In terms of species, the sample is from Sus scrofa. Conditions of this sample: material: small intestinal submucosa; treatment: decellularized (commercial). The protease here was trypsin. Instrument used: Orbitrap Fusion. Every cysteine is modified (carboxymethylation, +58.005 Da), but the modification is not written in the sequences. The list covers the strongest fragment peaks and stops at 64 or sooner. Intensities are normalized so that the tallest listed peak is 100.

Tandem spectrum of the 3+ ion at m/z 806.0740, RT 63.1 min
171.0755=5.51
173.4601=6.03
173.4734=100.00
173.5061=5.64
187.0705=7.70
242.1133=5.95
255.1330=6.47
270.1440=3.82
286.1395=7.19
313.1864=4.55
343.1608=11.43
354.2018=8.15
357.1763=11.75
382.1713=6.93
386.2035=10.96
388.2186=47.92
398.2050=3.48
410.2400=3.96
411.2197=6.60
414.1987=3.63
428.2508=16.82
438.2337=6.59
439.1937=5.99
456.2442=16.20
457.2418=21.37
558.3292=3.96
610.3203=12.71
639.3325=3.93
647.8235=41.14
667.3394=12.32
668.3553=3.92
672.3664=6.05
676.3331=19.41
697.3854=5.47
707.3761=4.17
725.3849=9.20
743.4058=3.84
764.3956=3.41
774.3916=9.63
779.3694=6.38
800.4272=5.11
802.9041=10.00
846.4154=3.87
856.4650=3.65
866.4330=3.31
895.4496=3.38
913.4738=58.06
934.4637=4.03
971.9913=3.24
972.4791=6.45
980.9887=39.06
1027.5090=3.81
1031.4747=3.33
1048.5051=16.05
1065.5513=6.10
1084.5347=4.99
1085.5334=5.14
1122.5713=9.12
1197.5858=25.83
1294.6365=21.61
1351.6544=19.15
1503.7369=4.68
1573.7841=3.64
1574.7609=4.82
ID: GEVGLP(ox)GVSGPVGPP(ox)GNP(ox)GANGLP(ox)GAK
P(correct): 0.65
Runners-up: other [0.35]
Fragment assignments: 388.2186: y4, 558.3292: y6, 672.3664: y7, 743.4058: y8, 800.4272: y9, 913.4738: y10, 457.2418: y10 2+, 1027.5090: y11, 1084.5347: y12, 1197.5858: y13, 1294.6365: y14, 647.8235: y14 2+, 1351.6544: y15, 676.3331: y15 2+, 774.3916: y17 2+, 802.9041: y18 2+, 846.4154: y19 2+, 980.9887: y22 2+, 187.0705: b2, 286.1395: b3, 343.1608: b4, 456.2442: b5, 725.3849: b8, 1065.5513: b12, 1122.5713: b13, 1503.7369: b17, 971.9913: y22-H2O 2+, 972.4791: y22-NH3 2+, 438.2337: b5-H2O, 707.3761: b8-H2O, 428.2508: a5, 697.3854: a8, 171.0755: int P(ox)G, 242.1133: int SGP, 270.1440: int P(ox)GV, 357.1763: int P(ox)GVS, 382.1713: int PP(ox)GN, 398.2050: int NGLP(ox), 414.1987: int P(ox)GVSG, 1085.5334: y12 13C